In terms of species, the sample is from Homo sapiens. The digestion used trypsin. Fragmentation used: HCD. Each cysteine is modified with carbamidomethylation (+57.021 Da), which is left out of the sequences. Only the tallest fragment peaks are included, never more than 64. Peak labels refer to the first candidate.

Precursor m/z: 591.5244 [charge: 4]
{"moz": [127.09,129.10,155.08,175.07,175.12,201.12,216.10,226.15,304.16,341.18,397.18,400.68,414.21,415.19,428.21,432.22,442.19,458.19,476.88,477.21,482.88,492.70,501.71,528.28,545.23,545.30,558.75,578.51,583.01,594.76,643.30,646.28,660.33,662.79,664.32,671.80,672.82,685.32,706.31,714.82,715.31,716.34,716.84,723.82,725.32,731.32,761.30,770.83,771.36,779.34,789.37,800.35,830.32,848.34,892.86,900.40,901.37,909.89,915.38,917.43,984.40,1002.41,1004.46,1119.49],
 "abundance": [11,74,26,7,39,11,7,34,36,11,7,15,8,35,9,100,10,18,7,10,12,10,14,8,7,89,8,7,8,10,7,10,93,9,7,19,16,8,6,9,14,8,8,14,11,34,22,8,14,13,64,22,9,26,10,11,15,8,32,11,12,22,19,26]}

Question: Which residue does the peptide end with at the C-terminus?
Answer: R = arginine.

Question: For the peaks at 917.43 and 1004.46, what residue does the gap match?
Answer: For a gap of 87.03, the match is serine (S), with residue mass 87.03.

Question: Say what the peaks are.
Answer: y1+ +R = 175.12 | y2+ +E = 304.16 | y3+ +Q = 432.22 | y4+ +L = 545.30 | y5+ +D = 660.33 | y6+ +E = 789.37 | y7+ +Q = 917.43 | y8+ +S = 1004.46 | y9+ +D = 1119.49 | y11++ +PK = 672.82 | y12++ +S = 716.34 | y19+++ = 731.32 | b10++ = 558.75 | b13++ +KDS = 723.82 | b13+++ = 482.88 | b16++ +QED = 909.89 | y3-H2O+ = 414.21 | y3-NH3+ = 415.19 | y4-NH3+ = 528.28 | y5-NH3+ = 643.30 | y6-H2O+ = 771.36 | y7-NH3+ = 900.40 | b6-NH3+ = 685.32 | b7-NH3+ = 800.35 | b7-NH3++ = 400.68 | b8-NH3+ = 915.38 | b8-NH3++ = 458.19 | b9-NH3+ = 1002.41 | b9-NH3++ = 501.71 | b12-NH3++ = 671.80 | b13-H2O++ = 714.82 | b13-NH3++ = 715.31 | b14-NH3++ = 779.34 | b16-NH3++ = 901.37 | int(SQ) = 216.10 | int(PK) = 226.15 | int(PKD) = 341.18 | int(DSPK) = 428.21 | y12++ M+1 = 716.84

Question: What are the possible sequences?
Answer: (+43.01)-KTDRGTDDSPKDSQEDLQER
Match confidence: 99%

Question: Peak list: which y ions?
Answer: y1, y2, y3, y4, y5, y6, y7, y8, y9, y11, y12 and y19.

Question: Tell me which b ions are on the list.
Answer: b10, b13 and b16.